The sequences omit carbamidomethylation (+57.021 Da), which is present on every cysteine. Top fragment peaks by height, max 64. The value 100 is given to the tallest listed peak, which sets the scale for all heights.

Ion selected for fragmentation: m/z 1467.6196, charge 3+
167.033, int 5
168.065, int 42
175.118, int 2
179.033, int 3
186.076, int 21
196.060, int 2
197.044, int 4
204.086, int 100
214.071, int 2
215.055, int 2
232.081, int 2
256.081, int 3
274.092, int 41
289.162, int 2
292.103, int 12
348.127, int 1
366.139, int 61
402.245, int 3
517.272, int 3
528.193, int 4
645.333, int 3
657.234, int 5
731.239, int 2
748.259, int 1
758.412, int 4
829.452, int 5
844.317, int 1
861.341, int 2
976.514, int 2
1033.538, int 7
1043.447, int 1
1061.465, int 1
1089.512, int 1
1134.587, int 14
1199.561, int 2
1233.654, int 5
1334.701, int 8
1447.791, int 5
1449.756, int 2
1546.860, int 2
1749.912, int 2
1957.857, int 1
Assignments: no ion series assigned
Plausible peptides: none found
Neutral mass: 4399.837 Da

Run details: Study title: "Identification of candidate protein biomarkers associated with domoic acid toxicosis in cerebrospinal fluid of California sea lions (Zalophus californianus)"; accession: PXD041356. In terms of species, the sample is from Zalophus californianus. Sample conditions: material: cerebrospinal fluid; setting: stranded animals in rehabilitation, collected post-mortem. Digestion enzyme: trypsin. MS used: Orbitrap Fusion Lumos.